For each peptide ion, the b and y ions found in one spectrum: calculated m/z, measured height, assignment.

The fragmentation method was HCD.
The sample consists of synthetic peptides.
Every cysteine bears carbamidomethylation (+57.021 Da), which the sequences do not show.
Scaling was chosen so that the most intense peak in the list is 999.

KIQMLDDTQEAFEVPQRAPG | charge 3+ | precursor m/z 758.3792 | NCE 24
173.092	278	y(2)
242.186	52	b(2)
244.129	37	y(3)
313.174	341	y(6)^2+
362.709	62	y(7)^2+
370.245	39	b(3)
400.230	42	y(4)
537.268	65	b(9)^2+
601.790	115	b(10)^2+
614.369	58	b(5)
625.342	999	y(6)
637.308	233	b(11)^2+
710.842	105	b(12)^2+
724.410	127	y(7)
775.364	141	b(13)^2+
853.453	166	y(8)
886.926	48	y(16)^2+
1000.521	115	y(9)
1051.023	215	b(18)^2+
1073.530	91	b(9)
1273.609	112	b(11)

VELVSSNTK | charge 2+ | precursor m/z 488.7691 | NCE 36
147.113	63	y(1)
225.121	16	y(4)^2+
229.118	999	b(2)
248.160	152	y(2)
318.172	10	y(6)^2+
342.202	135	b(3)
362.203	148	y(3)
449.235	225	y(4)
536.267	849	y(5)
635.336	469	y(6)
748.420	551	y(7)
830.425	3	b(8)
877.463	134	y(8)

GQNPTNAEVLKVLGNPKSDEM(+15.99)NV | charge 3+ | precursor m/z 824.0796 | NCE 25
186.087	476	b(2)
232.129	107	y(2)
300.130	199	b(3)
929.983	156	y(17)^2+
1037.528	89	y(19)^2+
1046.537	108	b(20)^2+
1086.054	999	y(20)^2+
1106.478	143	y(10)
1120.055	132	b(21)^2+
1143.076	470	y(21)^2+

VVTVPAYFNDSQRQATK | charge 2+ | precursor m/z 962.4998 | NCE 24
199.144	95	b(2)
248.160	51	y(2)
300.192	335	b(3)
319.198	17	y(3)
399.260	112	b(4)
763.373	999	y(13)^2+
812.908	187	y(14)^2+
818.448	110	y(7)
838.923	20	b(15)^2+
863.431	343	y(15)^2+
889.447	34	b(16)^2+
912.966	32	y(16)^2+
933.475	23	y(8)
1047.518	56	y(9)
1106.552	28	b(10)
1194.586	70	y(10)
1357.650	56	y(11)
1428.687	25	y(12)
1525.739	580	y(13)
1676.839	22	b(15)